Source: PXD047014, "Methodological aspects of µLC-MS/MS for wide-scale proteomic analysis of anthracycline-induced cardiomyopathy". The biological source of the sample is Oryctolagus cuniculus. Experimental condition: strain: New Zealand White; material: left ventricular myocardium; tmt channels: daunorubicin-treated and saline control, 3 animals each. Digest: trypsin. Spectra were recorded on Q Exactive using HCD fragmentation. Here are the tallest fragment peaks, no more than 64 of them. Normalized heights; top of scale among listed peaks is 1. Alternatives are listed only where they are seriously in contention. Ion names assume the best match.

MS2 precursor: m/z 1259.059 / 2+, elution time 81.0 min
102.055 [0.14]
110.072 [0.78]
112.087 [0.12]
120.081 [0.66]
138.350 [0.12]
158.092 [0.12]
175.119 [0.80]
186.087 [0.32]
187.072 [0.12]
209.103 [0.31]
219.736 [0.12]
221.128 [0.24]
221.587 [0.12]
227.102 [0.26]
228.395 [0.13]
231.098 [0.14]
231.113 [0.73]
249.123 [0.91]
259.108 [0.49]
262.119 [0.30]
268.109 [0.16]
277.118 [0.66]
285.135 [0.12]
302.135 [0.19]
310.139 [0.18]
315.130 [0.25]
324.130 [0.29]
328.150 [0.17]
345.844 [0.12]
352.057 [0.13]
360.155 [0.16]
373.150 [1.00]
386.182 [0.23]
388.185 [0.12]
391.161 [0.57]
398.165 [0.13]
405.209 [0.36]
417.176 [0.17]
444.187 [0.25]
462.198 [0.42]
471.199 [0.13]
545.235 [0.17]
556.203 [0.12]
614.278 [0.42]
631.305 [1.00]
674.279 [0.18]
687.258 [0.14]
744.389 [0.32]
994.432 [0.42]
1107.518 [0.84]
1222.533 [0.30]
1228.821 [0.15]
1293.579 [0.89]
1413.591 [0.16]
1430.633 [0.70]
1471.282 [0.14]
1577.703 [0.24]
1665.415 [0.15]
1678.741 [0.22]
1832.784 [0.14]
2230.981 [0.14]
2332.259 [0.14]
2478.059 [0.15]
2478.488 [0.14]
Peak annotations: 175.119 y1 +R; 405.209 y3 +TE; 631.305 y5 +PE; 744.389 y6 +L; 994.432 y8 +C[Methylthio]T; 1107.518 y9 +I; 1222.533 y10 +D; 1293.579 y11 +A; 1430.633 y12 +H; 1577.703 y13 +F; 1678.741 y14 +T; 277.118 b2 +EF; 391.161 b3 +N; 462.198 b4 +A; 158.092 y1-NH3; 388.185 y3-NH3; 614.278 y5-NH3; 259.108 b2-H2O; 373.150 b3-H2O; 444.187 b4-H2O; 674.279 b6-H2O; 102.055 a1; 249.123 a2; 186.087 NA internal; 187.072 AD internal; 209.103 HA internal; 227.102 PE internal; 231.098 ET internal; 262.119 FN internal; 285.135 FH internal; 302.135 AET internal; 310.139 PET-H2O internal; 315.130 NAE internal; 324.130 HAD internal; 328.150 PET internal; 386.182 TFH internal; 471.199 FHAD internal; 110.072 H immonium; 112.087 R-NH3 immonium; 120.081 F immonium
Candidate: EFNAETFTFHADIC[Methylthio]TLPETER
Probability: 0.99
Intensity explained: 80% | Bond coverage: 14 of 20 | Measured neutral mass: 2516.103 Da | Residues whose order the peaks leave open: E1-F2, E5-F7, C14-T15, P17-E18, T19-E20